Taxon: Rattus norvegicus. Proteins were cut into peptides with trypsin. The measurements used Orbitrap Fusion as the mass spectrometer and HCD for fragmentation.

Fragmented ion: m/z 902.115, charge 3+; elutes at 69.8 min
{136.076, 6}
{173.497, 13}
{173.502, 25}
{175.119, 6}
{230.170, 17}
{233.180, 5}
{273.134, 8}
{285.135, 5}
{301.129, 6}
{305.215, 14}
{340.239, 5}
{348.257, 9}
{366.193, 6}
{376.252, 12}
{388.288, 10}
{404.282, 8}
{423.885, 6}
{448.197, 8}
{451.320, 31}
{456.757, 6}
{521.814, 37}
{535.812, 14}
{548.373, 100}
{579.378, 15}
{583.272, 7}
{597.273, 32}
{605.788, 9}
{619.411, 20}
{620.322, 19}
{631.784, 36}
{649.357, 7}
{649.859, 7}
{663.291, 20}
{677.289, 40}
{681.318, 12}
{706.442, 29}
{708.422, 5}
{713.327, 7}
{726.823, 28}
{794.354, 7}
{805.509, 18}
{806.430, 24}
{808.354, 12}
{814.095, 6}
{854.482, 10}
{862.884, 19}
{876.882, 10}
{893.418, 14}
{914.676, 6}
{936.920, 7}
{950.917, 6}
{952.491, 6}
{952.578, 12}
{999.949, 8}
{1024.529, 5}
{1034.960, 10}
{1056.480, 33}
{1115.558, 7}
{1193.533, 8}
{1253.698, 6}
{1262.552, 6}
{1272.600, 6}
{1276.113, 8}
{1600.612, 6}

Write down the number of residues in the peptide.
18 residues long.

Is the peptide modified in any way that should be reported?
Yes, record a TMTpro tag on the N-terminus, carbamidomethylation on C9 and a TMTpro tag on K18.

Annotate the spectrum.
imm(Y) at 136.076; YH-CO internal at 273.134; HF internal at 285.135; YH internal at 301.129; tag ion at 305.215; a1+ at 348.257; b1+ at 376.252; YHF internal at 448.197; y1+ at 451.320; y2+ at 548.373; b8++ at 597.273; y3+ at 619.411; b3+ at 620.322; b9++ at 677.289; y4+ at 706.442; b10++ at 726.823; y5+ at 805.509; b11++ at 808.354; b12++ at 876.882; b6+ at 893.418; y6+ at 952.578; b14++ at 999.949; b7+ at 1056.480; b8+ at 1193.533

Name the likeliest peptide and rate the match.
(+304.21)-AEDSGEYHC(+57.02)VYHFVSAPK(+304.21), 99%

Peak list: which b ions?
b1, b3, b6, b7, b8, b9, b10, b11, b12 and b14.